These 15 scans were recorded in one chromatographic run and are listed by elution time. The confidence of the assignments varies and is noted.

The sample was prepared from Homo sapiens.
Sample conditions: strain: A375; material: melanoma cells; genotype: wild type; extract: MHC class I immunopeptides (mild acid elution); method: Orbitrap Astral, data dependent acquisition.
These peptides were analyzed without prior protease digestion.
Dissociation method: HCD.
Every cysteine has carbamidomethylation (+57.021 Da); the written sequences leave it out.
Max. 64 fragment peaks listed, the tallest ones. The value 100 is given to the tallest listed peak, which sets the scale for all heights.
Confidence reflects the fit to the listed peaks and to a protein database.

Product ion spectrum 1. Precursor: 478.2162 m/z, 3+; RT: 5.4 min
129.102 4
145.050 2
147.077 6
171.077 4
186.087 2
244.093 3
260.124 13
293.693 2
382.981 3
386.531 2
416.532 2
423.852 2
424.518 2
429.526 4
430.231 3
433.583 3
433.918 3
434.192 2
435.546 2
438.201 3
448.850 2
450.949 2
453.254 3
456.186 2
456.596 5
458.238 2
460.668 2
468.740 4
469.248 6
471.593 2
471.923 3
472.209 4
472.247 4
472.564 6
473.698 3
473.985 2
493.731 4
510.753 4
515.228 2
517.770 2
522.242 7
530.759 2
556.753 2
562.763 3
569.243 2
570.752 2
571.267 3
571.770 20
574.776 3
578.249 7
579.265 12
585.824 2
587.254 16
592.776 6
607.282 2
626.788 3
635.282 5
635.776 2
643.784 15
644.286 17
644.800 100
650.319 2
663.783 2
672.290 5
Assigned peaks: 147.077 (y2); 186.087 (b2); 493.731 (b11^2+); 522.242 (b12^2+); 579.265 (b13^2+); 643.784 (b14^2+); 587.254 (y13-NH3^2+); 570.752 (b13-NH3^2+); 472.209 (precursor-H2O^3+); 644.286 (b14^2+ iso1)
Peptide matches:
* GQGAHHAAGQAGNEAG (90%)
Calculated monoisotopic mass: 1431.6240 Da; Precursor error: +2.0 ppm; Explained intensity: 23%

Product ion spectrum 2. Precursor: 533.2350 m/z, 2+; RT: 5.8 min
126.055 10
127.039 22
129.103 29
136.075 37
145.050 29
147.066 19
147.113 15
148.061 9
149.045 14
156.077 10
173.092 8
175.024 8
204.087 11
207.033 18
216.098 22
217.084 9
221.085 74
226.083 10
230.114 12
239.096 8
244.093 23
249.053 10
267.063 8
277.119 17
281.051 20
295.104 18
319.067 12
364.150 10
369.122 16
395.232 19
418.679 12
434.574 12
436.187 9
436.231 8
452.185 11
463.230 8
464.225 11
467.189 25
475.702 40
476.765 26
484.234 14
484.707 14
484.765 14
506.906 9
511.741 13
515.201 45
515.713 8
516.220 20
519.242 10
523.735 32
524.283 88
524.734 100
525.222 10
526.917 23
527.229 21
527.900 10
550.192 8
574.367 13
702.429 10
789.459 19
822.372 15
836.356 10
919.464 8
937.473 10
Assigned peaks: 230.114 (y2); 464.225 (y4); 822.372 (y7); 244.093 (b2); 836.356 (b7); 418.679 (b7^2+); 475.702 (b8^2+); 226.083 (b2-H2O); 467.189 (b8-NH3^2+); 216.098 (a2)
Peptide matches:
* NEDDKPHNP (90%)
Calculated monoisotopic mass: 1064.4523 Da; Precursor error: +2.9 ppm; Explained intensity: 15%

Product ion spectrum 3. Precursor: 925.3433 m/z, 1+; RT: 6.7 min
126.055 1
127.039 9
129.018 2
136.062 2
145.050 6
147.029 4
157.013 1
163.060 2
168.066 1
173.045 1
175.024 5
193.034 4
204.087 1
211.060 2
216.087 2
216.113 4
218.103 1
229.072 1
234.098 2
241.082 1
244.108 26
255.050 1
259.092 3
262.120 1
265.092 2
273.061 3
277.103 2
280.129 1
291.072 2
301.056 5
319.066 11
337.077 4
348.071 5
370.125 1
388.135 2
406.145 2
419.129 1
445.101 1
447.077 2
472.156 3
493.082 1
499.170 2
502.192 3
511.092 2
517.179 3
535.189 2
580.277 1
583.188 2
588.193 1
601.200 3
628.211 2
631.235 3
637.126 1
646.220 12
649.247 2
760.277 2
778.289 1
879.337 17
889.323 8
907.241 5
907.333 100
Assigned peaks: 277.103 (y2); 406.145 (y3); 535.189 (y4); 262.120 (b3); 649.247 (b6); 778.289 (b7); 259.092 (y2-H2O); 388.135 (y3-H2O); 517.179 (y4-H2O); 646.220 (y5-H2O); 502.192 (b5-H2O); 631.235 (b6-H2O); 760.277 (b7-H2O); 907.333 (precursor-H2O)
Peptide matches:
* FGGEEEEE (95%)
Calculated monoisotopic mass: 924.3349 Da; Precursor error: +1.2 ppm; Explained intensity: 45%

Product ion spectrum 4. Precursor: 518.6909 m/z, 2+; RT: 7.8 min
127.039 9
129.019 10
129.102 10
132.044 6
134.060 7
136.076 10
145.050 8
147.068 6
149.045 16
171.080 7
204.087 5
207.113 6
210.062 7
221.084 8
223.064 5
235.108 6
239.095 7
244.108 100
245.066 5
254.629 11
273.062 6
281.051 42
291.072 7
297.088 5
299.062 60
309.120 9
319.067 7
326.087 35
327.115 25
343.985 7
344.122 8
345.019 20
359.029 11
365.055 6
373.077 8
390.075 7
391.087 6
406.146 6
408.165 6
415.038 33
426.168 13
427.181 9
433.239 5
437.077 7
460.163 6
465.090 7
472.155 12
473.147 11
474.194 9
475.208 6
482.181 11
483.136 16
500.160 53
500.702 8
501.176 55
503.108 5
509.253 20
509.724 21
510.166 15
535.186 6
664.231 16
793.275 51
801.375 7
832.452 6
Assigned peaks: 406.146 (y3); 535.186 (y4); 664.231 (y5); 793.275 (y6); 244.108 (b2)
Peptide matches:
* GWEEEEEE (90%)
Calculated monoisotopic mass: 1035.3669 Da; Precursor error: +0.3 ppm; Explained intensity: 19%

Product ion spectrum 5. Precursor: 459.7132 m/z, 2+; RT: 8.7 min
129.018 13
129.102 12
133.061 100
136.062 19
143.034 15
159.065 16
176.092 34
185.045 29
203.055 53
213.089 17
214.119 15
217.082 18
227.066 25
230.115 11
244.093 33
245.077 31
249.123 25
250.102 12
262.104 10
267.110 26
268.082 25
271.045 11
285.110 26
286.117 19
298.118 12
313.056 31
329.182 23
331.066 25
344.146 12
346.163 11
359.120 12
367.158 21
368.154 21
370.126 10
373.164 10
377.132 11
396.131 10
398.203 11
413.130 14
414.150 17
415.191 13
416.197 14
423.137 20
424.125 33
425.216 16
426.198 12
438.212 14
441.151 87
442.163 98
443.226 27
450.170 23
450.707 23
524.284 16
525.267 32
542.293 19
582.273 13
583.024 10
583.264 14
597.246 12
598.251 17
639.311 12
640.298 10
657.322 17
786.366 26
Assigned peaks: 133.061 (y1); 262.104 (y2); 377.132 (y3); 230.115 (b2); 329.182 (b3); 443.226 (b4); 542.293 (b5); 657.322 (b6); 786.366 (b7); 244.093 (y2-H2O); 245.077 (y2-NH3); 359.120 (y3-H2O); 213.089 (b2-NH3); 425.216 (b4-H2O); 426.198 (b4-NH3); 524.284 (b5-H2O); 525.267 (b5-NH3); 639.311 (b6-H2O); 640.298 (b6-NH3); 450.707 (precursor-H2O^2+); 344.146 (internal-VDE)
Peptide matches:
* QTVNVDEN (99%)
Calculated monoisotopic mass: 917.4090 Da; Precursor error: +3.1 ppm; Explained intensity: 33%

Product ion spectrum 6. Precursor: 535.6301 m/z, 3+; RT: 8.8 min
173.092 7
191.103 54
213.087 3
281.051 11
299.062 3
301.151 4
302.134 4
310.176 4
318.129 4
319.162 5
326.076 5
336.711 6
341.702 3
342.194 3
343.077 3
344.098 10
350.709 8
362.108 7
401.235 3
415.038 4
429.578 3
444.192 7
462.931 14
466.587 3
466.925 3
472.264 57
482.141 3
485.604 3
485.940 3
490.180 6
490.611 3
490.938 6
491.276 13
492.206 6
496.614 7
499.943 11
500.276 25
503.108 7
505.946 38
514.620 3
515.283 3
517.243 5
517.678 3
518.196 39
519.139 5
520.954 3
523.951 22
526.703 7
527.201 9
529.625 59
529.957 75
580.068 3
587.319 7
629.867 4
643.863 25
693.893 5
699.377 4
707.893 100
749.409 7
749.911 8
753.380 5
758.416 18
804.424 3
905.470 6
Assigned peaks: 191.103 (y2); 319.162 (y3); 804.424 (y7); 905.470 (y8); 350.709 (b6^2+); 401.235 (b7^2+); 643.863 (b11^2+); 707.893 (b12^2+); 758.416 (b13^2+); 173.092 (y2-H2O); 301.151 (y3-H2O); 302.134 (y3-NH3); 699.377 (y6-H2O); 341.702 (b6-H2O^2+); 342.194 (b6-NH3^2+); 749.409 (b13-H2O^2+); 749.911 (b13-NH3^2+); 529.625 (precursor-H2O^3+); 529.957 (precursor-NH3^3+)
Peptide matches:
* NKRSTITSREIQTA (90%)
Calculated monoisotopic mass: 1603.8642 Da; Precursor error: +2.7 ppm; Explained intensity: 50%

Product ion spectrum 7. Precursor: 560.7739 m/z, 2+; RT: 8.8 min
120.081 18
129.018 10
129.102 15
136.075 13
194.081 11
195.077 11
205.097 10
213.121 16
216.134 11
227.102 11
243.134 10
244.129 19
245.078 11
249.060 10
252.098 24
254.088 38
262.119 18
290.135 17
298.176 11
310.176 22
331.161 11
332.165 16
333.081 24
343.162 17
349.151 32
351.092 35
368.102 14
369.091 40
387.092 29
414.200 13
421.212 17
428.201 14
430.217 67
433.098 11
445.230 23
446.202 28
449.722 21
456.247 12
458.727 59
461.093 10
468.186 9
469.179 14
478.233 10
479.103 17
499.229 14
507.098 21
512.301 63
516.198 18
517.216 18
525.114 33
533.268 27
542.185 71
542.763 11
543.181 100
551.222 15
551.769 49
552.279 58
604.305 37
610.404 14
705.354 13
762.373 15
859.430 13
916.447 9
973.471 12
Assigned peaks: 290.135 (y3); 533.268 (y5); 604.305 (y6); 705.354 (y7); 762.373 (y8); 859.430 (y9); 430.217 (y9^2+); 916.447 (y10); 458.727 (y10^2+); 973.471 (y11); 205.097 (b2); 262.119 (b3); 421.212 (y9-H2O^2+); 449.722 (y10-H2O^2+); 478.233 (y11-H2O^2+); 499.229 (b6-H2O); 551.769 (precursor-H2O^2+); 414.200 (internal-PGTAS); 120.081 (immonium F)
Peptide matches:
* FGGPGTASRPSS (99%)
Calculated monoisotopic mass: 1119.5309 Da; Precursor error: +2.1 ppm; Explained intensity: 30%

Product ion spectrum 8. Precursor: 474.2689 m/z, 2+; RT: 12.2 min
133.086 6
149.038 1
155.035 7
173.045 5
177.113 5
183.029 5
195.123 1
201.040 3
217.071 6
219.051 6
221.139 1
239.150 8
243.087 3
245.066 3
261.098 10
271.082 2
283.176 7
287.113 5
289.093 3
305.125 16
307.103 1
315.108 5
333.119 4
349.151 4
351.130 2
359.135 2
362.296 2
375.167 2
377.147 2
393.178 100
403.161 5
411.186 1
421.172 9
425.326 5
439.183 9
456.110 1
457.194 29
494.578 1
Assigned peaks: no ion series assigned
Peptide matches:
* FAKALANVN (60%)
* other (40%)

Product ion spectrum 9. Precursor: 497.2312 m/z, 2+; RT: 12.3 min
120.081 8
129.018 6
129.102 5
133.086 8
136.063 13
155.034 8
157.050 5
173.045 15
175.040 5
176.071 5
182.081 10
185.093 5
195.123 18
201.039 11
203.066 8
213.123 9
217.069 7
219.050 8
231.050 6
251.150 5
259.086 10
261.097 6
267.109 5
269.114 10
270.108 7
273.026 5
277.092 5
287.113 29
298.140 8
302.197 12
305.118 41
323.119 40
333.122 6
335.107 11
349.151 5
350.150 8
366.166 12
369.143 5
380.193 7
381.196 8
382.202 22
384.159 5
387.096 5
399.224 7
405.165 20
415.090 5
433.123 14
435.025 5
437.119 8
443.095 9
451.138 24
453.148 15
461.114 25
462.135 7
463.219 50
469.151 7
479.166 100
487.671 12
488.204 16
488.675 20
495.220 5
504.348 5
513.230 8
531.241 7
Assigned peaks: 182.081 (y1); 269.114 (y2); 366.166 (y3); 463.219 (y4); 531.241 (b6); 270.108 (b3-H2O); 513.230 (b6-H2O)
Peptide matches:
* ASEVGSPPSY (90%)
Calculated monoisotopic mass: 992.4451 Da; Precursor error: +2.8 ppm; Explained intensity: 13%

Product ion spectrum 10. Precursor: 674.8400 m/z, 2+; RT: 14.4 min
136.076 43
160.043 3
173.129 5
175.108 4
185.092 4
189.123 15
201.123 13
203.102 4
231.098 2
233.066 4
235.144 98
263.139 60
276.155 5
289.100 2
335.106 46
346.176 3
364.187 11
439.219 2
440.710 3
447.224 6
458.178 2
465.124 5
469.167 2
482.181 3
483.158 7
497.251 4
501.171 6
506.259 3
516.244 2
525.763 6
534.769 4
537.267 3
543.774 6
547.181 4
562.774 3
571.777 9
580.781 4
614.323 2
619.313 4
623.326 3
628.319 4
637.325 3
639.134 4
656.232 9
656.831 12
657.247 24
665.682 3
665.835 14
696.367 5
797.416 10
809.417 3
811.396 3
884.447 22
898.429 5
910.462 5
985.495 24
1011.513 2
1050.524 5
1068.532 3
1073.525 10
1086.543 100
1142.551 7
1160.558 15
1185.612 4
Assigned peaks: 189.123 (y2); 276.155 (y3); 439.219 (y4); 696.367 (y6); 797.416 (y7); 884.447 (y8); 985.495 (y9); 1086.543 (y10); 543.774 (y10^2+); 1185.612 (y11); 263.139 (b2); 364.187 (b3); 809.417 (b7); 910.462 (b8); 1073.525 (b9); 537.267 (b9^2+); 1160.558 (b10); 580.781 (b10^2+); 637.325 (b11^2+); 1068.532 (y10-H2O); 534.769 (y10-H2O^2+); 346.176 (b3-H2O); 447.224 (b4-H2O); 1142.551 (b10-H2O); 571.777 (b10-H2O^2+); 628.319 (b11-H2O^2+); 235.144 (a2); 665.835 (precursor-H2O^2+); 173.129 (internal-VT-CO); 175.108 (internal-TT-CO); 185.092 (internal-TT-H2O); 201.123 (internal-VT); 203.102 (internal-TT); 136.076 (immonium Y)
Peptide matches:
* YVTTSTRTYSLG (99%)
Calculated monoisotopic mass: 1347.6670 Da; Precursor error: -1.2 ppm; Explained intensity: 74%

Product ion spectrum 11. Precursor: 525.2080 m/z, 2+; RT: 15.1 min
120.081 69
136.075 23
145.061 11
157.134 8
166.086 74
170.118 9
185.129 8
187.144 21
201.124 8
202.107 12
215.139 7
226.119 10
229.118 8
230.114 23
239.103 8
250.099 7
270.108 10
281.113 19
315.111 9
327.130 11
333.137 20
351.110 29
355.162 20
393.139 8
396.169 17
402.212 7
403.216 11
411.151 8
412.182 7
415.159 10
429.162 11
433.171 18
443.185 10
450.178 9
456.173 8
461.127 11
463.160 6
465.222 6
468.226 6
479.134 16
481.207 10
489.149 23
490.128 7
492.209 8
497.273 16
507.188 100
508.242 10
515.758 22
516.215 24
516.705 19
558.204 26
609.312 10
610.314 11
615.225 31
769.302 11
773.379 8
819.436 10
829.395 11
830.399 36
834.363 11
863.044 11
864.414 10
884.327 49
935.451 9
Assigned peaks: 166.086 (y1); 281.113 (y2); 492.209 (y5); 429.162 (b4); 558.204 (b5); 615.225 (b6); 769.302 (b8); 884.327 (b9); 411.151 (b4-H2O); 270.108 (internal-PGD); 327.130 (internal-GPGD); 120.081 (immonium F)
Peptide matches:
* DPSEEGPGDF (98%)
Calculated monoisotopic mass: 1048.3985 Da; Precursor error: +2.8 ppm; Explained intensity: 30%

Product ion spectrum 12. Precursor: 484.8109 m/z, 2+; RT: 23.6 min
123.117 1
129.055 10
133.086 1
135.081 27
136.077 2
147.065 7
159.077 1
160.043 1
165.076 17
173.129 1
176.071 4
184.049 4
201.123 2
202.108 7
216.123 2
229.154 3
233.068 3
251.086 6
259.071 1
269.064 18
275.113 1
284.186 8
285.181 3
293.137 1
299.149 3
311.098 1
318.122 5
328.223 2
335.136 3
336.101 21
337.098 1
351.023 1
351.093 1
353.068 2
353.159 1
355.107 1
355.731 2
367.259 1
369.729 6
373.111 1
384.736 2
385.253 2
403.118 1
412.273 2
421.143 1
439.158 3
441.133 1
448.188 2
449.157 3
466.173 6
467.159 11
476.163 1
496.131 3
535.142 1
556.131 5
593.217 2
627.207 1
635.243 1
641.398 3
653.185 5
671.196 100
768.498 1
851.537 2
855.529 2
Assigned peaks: 328.223 (y3); 768.498 (y7); 855.529 (y8); 201.123 (b2); 641.398 (b6); 369.729 (b7^2+); 851.537 (b8); 173.129 (a2)
Peptide matches:
* ISLKQAPLV (90%)
Calculated monoisotopic mass: 967.6066 Da; Precursor error: +0.6 ppm; Explained intensity: 5%

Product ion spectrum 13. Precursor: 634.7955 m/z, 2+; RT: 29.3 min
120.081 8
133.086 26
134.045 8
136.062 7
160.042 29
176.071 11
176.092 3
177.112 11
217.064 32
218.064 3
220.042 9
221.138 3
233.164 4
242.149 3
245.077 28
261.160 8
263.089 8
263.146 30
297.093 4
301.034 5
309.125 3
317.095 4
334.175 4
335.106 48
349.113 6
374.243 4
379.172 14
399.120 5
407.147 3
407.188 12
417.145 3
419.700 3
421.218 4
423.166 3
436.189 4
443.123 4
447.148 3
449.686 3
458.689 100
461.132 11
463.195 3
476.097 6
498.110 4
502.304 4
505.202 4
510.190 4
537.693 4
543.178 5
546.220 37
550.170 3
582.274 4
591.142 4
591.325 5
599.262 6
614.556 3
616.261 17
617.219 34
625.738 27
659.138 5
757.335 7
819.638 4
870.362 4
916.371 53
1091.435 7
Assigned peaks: 134.045 (y1); 263.089 (y2); 261.160 (b2); 374.243 (b3); 502.304 (b4); 245.077 (y2-H2O); 233.164 (a2); 120.081 (immonium F)
Peptide matches:
* FLLQQNFDED (90%)
Calculated monoisotopic mass: 1267.5721 Da; Precursor error: +3.4 ppm; Explained intensity: 10%

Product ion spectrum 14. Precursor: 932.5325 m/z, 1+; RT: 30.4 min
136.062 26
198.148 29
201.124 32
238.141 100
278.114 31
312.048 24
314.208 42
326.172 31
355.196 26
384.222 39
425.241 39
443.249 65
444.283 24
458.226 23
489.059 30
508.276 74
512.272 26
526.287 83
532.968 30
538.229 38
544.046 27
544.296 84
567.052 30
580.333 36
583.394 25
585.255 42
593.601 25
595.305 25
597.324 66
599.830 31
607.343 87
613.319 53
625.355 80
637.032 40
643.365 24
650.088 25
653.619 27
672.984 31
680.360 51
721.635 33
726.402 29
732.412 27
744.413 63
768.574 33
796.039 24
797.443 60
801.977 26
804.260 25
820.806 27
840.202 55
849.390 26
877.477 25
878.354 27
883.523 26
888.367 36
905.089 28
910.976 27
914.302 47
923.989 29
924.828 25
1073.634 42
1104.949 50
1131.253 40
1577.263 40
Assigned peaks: 732.412 (y7); 201.124 (b2); 314.208 (b3); 443.249 (b4); 544.296 (b5); 643.365 (b6); 744.413 (b7); 425.241 (b4-H2O); 526.287 (b5-H2O); 625.355 (b6-H2O); 726.402 (b7-H2O); 797.443 (b8-H2O)
Peptide matches:
* SILETVTAV (99%)
Calculated monoisotopic mass: 931.5226 Da; Precursor error: +2.8 ppm; Explained intensity: 25%

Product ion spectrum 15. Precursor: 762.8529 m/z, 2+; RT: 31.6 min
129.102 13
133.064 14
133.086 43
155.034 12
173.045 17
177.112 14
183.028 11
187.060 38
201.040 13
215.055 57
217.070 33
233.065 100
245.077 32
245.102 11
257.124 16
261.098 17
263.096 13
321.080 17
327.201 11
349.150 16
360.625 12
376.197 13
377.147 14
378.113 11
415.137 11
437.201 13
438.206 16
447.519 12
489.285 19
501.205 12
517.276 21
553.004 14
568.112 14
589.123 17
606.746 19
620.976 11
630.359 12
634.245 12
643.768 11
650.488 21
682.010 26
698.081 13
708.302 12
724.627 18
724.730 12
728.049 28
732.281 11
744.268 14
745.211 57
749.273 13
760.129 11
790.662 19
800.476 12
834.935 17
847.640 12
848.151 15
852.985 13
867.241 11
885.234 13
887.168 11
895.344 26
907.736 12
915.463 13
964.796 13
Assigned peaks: 378.113 (y3); 895.344 (y7); 257.124 (b3); 517.276 (b5); 630.359 (b6); 245.077 (y2-H2O); 749.273 (y6-H2O); 489.285 (a5)
Peptide matches:
* AANFLLQQNFDED (90%)
Calculated monoisotopic mass: 1523.6892 Da; Precursor error: +1.3 ppm; Explained intensity: 13%